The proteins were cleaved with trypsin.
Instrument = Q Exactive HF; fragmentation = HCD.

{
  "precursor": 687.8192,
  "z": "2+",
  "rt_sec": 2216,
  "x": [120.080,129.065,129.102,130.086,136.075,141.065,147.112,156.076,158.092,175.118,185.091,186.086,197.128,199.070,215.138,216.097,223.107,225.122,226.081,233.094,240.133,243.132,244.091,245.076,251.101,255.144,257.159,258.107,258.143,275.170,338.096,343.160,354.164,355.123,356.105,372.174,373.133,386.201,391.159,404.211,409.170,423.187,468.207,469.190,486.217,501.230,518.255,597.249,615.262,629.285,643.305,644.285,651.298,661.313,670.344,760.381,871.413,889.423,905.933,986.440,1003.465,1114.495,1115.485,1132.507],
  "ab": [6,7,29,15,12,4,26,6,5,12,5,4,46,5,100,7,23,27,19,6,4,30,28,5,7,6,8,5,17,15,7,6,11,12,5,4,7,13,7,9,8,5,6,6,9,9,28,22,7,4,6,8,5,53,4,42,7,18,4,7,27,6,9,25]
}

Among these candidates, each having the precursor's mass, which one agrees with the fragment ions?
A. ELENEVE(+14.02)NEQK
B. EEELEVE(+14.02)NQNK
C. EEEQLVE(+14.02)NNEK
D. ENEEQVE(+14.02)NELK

A fits best. Matched b and y fragment ions: 13 for A, 3 for B, 3 for C and 3 for D.

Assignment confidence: 0.90
Annotation: 129.102 is y1-H2O+; 130.086 is y1-NH3+; 147.112 is y1+; 215.138 is a2+; 216.097 is int EN-CO; 225.122 is b2-H2O+; 226.081 is int EN-H2O; 243.132 is b2+; 244.091 is int EN; 257.159 is y2-H2O+; 258.107 is int E(+14.02)N; 258.143 is y2-NH3+; 275.170 is y2+; 343.160 is int NEV; 354.164 is b3-H2O+; 355.123 is int ENE-H2O; 372.174 is b3+; 373.133 is int ENE; 386.201 is y3-H2O+; 404.211 is y3+; 468.207 is b4-H2O+; 469.190 is b4-NH3+; 486.217 is b4+; 501.230 is y4-NH3+; 518.255 is y4+; 597.249 is b5-H2O+; 615.262 is b5+; 643.305 is y5-H2O+; 644.285 is y5-NH3+; 661.313 is y5+; 760.381 is y6+; 871.413 is y7-H2O+; 889.423 is y7+; 986.440 is y8-NH3+; 1003.465 is y8+; 1114.495 is y9-H2O+; 1115.485 is y9-NH3+; 1132.507 is y9+